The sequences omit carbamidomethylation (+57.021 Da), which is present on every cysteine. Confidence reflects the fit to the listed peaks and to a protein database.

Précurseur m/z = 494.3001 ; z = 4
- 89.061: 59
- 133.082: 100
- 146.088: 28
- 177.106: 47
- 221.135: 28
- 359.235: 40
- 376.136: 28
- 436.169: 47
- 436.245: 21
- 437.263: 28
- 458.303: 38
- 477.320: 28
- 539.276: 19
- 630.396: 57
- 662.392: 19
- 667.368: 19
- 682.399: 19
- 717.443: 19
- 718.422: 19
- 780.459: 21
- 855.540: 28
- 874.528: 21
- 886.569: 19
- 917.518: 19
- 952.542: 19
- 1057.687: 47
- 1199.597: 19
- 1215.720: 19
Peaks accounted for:
mz,ion
359.235,y3
458.303,y4
477.320,b4
630.396,y6
855.540,b8-18
1057.687,b10
Call: HLILPSIVLATVSTAVIAR - 90%
Mods: none
Calculated mass: 1973.2037 Da
Cleavages seen: 5 of 18
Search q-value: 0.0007
Stretches of unproven order: H1-L4, P5-A10, T11-S13, T14-A15, I17-R19

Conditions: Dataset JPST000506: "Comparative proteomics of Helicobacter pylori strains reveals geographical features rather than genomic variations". Conditions of this sample: organism: Helicobacter pylori. Digestion protease: trypsin.